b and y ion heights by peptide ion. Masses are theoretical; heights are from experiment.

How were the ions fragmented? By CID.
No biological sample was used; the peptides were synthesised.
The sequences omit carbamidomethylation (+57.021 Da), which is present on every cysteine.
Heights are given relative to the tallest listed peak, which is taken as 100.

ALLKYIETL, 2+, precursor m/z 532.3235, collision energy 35
185.128 = 18 [b_2]; 233.150 = 52 [y_2]; 298.213 = 11 [b_3]; 362.192 = 33 [y_3]; 416.252 = 2 [b_7(2+)]; 426.307 = 13 [b_4]
440.263 = 8 [y_7(2+)]; 466.776 = 67 [b_8(2+)]; 475.276 = 6 [y_4]; 496.805 = 3 [y_8(2+)]; 589.371 = 9 [b_5]; 638.340 = 16 [y_5]
702.455 = 83 [b_6]; 766.435 = 21 [y_6]; 831.497 = 100 [b_7]; 879.519 = 58 [y_7]; 932.545 = 66 [b_8]

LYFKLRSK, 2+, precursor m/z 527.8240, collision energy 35
234.145 = 5 [y_2]; 276.663 = 15 [b_4(2+)]; 277.155 = 40 [b_2]; 316.216 = 4 [y_5(2+)]; 390.246 = 96 [y_3]; 411.255 = 9 [b_6(2+)]
424.223 = 9 [b_3]; 454.771 = 9 [b_7(2+)]; 471.282 = 69 [y_7(2+)]; 503.330 = 73 [y_4]; 552.318 = 4 [b_4]; 631.425 = 51 [y_5]
665.402 = 9 [b_5]; 778.493 = 100 [y_6]; 821.503 = 9 [b_6]; 908.535 = 9 [b_7]; 941.557 = 4 [y_7]

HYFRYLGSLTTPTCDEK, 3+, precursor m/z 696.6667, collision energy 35
276.155 = 21 [y_2]; 301.130 = 24 [b_2]; 302.653 = 6 [b_4(2+)]; 375.160 = 13 [y_6(2+)]; 384.185 = 2 [b_5(2+)]; 391.182 = 2 [y_3]
425.684 = 6 [y_7(2+)]; 440.727 = 12 [b_6(2+)]; 448.198 = 2 [b_3]; 469.238 = 8 [b_7(2+)]; 476.208 = 4 [y_8(2+)]; 512.754 = 33 [b_8(2+)]
532.750 = 2 [y_9(2+)]; 551.213 = 7 [y_4]; 569.296 = 55 [b_9(2+)]; 576.266 = 2 [y_10(2+)]; 604.299 = 4 [b_4]; 619.819 = 55 [b_10(2+)]
652.261 = 32 [y_5]; 661.319 = 69 [y_12(2+)]; 670.343 = 50 [b_11(2+)]; 742.851 = 2 [y_13(2+)]; 749.313 = 100 [y_6]; 767.362 = 4 [b_5]
769.394 = 3 [b_13(2+)]; 820.901 = 6 [y_14(2+)]; 849.409 = 5 [b_14(2+)]; 850.361 = 40 [y_7]; 880.446 = 10 [b_6]; 894.435 = 84 [y_15(2+)]
906.922 = 48 [b_15(2+)]; 937.468 = 6 [b_7]; 951.409 = 50 [y_8]; 971.444 = 16 [b_16(2+)]; 975.967 = 80 [y_16(2+)]; 1024.500 = 8 [b_8]
1064.493 = 5 [y_9]; 1137.584 = 15 [b_9]; 1151.525 = 2 [y_10]; 1208.546 = 5 [y_11]; 1238.632 = 5 [b_10]; 1321.630 = 4 [y_12]
1339.679 = 9 [b_11]

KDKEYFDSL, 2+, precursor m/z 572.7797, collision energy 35
219.134 = 49 [y_2]; 244.129 = 11 [b_2]; 332.669 = 4 [b_5(2+)]; 334.161 = 11 [y_3]; 372.224 = 13 [b_3]; 406.203 = 6 [b_6(2+)]
451.219 = 2 [y_7(2+)]; 463.716 = 90 [b_7(2+)]; 481.229 = 13 [y_4]; 501.267 = 18 [b_4]; 507.232 = 100 [b_8(2+)]; 508.732 = 2 [y_8(2+)]
644.293 = 16 [y_5]; 664.330 = 36 [b_5]; 773.335 = 4 [y_6]; 811.398 = 55 [b_6]; 901.430 = 27 [y_7]; 926.425 = 88 [b_7]
1013.457 = 12 [b_8]; 1016.457 = 56 [y_8]

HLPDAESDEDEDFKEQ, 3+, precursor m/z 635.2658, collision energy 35
251.150 = 2 [b_2]; 276.119 = 9 [y_2]; 332.158 = 5 [b_6(2+)]; 375.674 = 2 [b_7(2+)]; 398.180 = 2 [y_6(2+)]; 404.214 = 41 [y_3]
433.188 = 3 [b_8(2+)]; 455.693 = 7 [y_7(2+)]; 463.230 = 3 [b_4]; 497.709 = 15 [b_9(2+)]; 520.214 = 4 [y_8(2+)]; 534.267 = 8 [b_5]
551.282 = 30 [y_4]; 555.223 = 16 [b_10(2+)]; 577.728 = 5 [y_9(2+)]; 619.744 = 39 [b_11(2+)]; 621.244 = 10 [y_10(2+)]; 663.310 = 24 [b_6]
666.309 = 38 [y_5]; 677.258 = 35 [b_12(2+)]; 750.792 = 80 [b_13(2+)]; 778.797 = 1 [y_13(2+)]; 795.352 = 12 [y_6]; 814.839 = 39 [b_14(2+)]
827.324 = 2 [y_14(2+)]; 865.369 = 9 [b_8]; 879.360 = 100 [b_15(2+)]; 910.379 = 14 [y_7]; 994.411 = 11 [b_9]; 1039.422 = 1 [y_8]
1109.438 = 6 [b_10]; 1238.481 = 1 [b_11]; 1353.508 = 4 [b_12]; 1500.576 = 7 [b_13]

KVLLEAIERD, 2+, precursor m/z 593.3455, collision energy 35
228.171 = 6 [b_2]; 290.146 = 7 [y_2]; 327.713 = 2 [b_6(2+)]; 341.255 = 8 [b_3]; 366.680 = 1 [y_6(2+)]; 384.255 = 2 [b_7(2+)]
419.188 = 12 [y_3]; 423.222 = 3 [y_7(2+)]; 448.776 = 3 [b_8(2+)]; 454.339 = 15 [b_4]; 479.764 = 6 [y_8(2+)]; 526.827 = 53 [b_9(2+)]
529.298 = 12 [y_9(2+)]; 532.273 = 23 [y_4]; 583.381 = 17 [b_5]; 603.310 = 40 [y_5]; 654.419 = 12 [b_6]; 732.352 = 63 [y_6]
767.503 = 14 [b_7]; 845.436 = 52 [y_7]; 896.545 = 7 [b_8]; 958.520 = 100 [y_8]; 1057.589 = 49 [y_9]

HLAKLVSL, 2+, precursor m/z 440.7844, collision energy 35
132.102 = 3 [y_1]; 219.134 = 39 [y_2]; 251.150 = 75 [b_2]; 282.187 = 2 [b_5(2+)]; 318.202 = 41 [y_3]; 322.187 = 5 [b_3]
331.721 = 30 [b_6(2+)]; 375.237 = 19 [b_7(2+)]; 431.286 = 46 [y_4]; 450.282 = 4 [b_4]; 559.381 = 7 [y_5]; 563.366 = 9 [b_5]
630.419 = 100 [y_6]; 662.435 = 49 [b_6]; 743.503 = 33 [y_7]; 749.467 = 3 [b_7]

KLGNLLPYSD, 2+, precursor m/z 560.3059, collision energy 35
221.077 = 7 [y_2]; 384.140 = 2 [y_3]; 413.251 = 1 [b_4]; 481.193 = 97 [y_4]; 493.787 = 21 [b_9(2+)]; 526.335 = 15 [b_5]
594.277 = 17 [y_5]; 639.419 = 100 [b_6]; 707.361 = 2 [y_6]; 736.472 = 2 [b_7]; 878.425 = 2 [y_8]; 899.535 = 22 [b_8]
986.567 = 4 [b_9]

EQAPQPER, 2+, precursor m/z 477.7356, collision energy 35
175.119 = 4 [y_1]; 258.108 = 4 [b_2]; 304.162 = 1 [y_2]; 313.666 = 47 [y_5(2+)]; 329.146 = 5 [b_3]; 349.185 = 13 [y_6(2+)]
401.214 = 100 [y_3]; 413.214 = 1 [y_7(2+)]; 426.198 = 1 [b_4]; 529.273 = 3 [y_4]; 554.257 = 2 [b_5]; 626.326 = 44 [y_5]
697.363 = 12 [y_6]

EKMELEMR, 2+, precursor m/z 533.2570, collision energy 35
175.119 = 5 [y_1]; 258.145 = 6 [b_2]; 306.159 = 45 [y_2]; 389.185 = 13 [b_3]; 404.688 = 4 [y_6(2+)]; 435.202 = 26 [y_3]
446.201 = 2 [b_7(2+)]; 468.736 = 27 [y_7(2+)]; 518.228 = 7 [b_4]; 548.286 = 33 [y_4]; 631.312 = 3 [b_5]; 677.329 = 39 [y_5]
760.355 = 13 [b_6]; 808.369 = 100 [y_6]; 891.395 = 5 [b_7]; 936.464 = 2 [y_7]

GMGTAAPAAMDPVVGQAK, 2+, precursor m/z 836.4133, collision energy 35
403.230 = 3 [y_4]; 489.213 = 7 [b_6]; 502.298 = 2 [y_5]; 592.311 = 6 [y_12(2+)]; 627.829 = 5 [y_13(2+)]; 657.302 = 2 [b_8]
698.420 = 13 [y_7]; 728.340 = 3 [b_9]; 742.382 = 2 [y_16(2+)]; 813.446 = 7 [y_8]; 859.380 = 2 [b_10]; 944.487 = 10 [y_9]
974.407 = 6 [b_11]; 1015.524 = 7 [y_10]; 1086.561 = 3 [y_11]; 1170.528 = 1 [b_13]; 1183.614 = 100 [y_12]; 1254.651 = 12 [y_13]
1269.597 = 3 [b_14]; 1325.688 = 3 [y_14]

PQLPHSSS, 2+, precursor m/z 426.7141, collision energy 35
193.082 = 3 [y_2]; 226.119 = 45 [b_2]; 280.114 = 6 [y_3]; 287.161 = 25 [b_5(2+)]; 314.158 = 2 [y_6(2+)]; 330.677 = 43 [b_6(2+)]
339.203 = 27 [b_3]; 374.193 = 38 [b_7(2+)]; 378.188 = 3 [y_7(2+)]; 417.173 = 100 [y_4]; 436.255 = 3 [b_4]; 514.226 = 36 [y_5]
573.314 = 29 [b_5]; 627.310 = 41 [y_6]; 660.346 = 5 [b_6]; 747.378 = 2 [b_7]; 755.368 = 6 [y_7]

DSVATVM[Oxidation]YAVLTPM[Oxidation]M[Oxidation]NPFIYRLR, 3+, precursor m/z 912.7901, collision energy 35
302.135 = 3 [b_3]; 373.172 = 4 [b_4]; 474.219 = 4 [b_5]; 482.790 = 3 [y_7(2+)]; 539.811 = 1 [y_8(2+)]; 573.288 = 4 [b_6]
607.367 = 1 [y_4]; 613.329 = 3 [y_9(2+)]; 686.847 = 4 [y_10(2+)]; 720.452 = 3 [y_5]; 735.373 = 49 [y_11(2+)]; 785.897 = 88 [y_12(2+)]
842.439 = 47 [y_13(2+)]; 867.520 = 7 [y_6]; 883.387 = 14 [b_8]; 891.973 = 44 [y_14(2+)]; 927.492 = 30 [y_15(2+)]; 954.424 = 6 [b_9]
964.573 = 2 [y_7]; 1009.024 = 32 [y_16(2+)]; 1053.492 = 9 [b_10]; 1078.616 = 2 [y_8]; 1082.541 = 100 [y_17(2+)]; 1132.075 = 57 [y_18(2+)]
1166.576 = 14 [b_11]; 1182.599 = 86 [y_19(2+)]; 1218.118 = 86 [y_20(2+)]; 1225.084 = 2 [b_21(2+)]; 1225.651 = 2 [y_9]; 1267.624 = 15 [b_12]
1281.626 = 4 [b_22(2+)]

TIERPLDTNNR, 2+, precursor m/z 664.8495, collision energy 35
215.139 = 1 [b_2]; 289.162 = 1 [y_2]; 403.205 = 1 [y_3]; 415.212 = 2 [y_7(2+)]; 493.262 = 24 [y_8(2+)]; 500.283 = 12 [b_4]
504.252 = 95 [y_4]; 557.784 = 2 [y_9(2+)]; 614.326 = 2 [y_10(2+)]; 619.279 = 6 [y_5]; 710.420 = 3 [b_6]; 732.363 = 1 [y_6]
825.446 = 100 [b_7]; 829.416 = 32 [y_7]; 926.494 = 2 [b_8]; 1040.537 = 3 [b_9]; 1154.580 = 6 [b_10]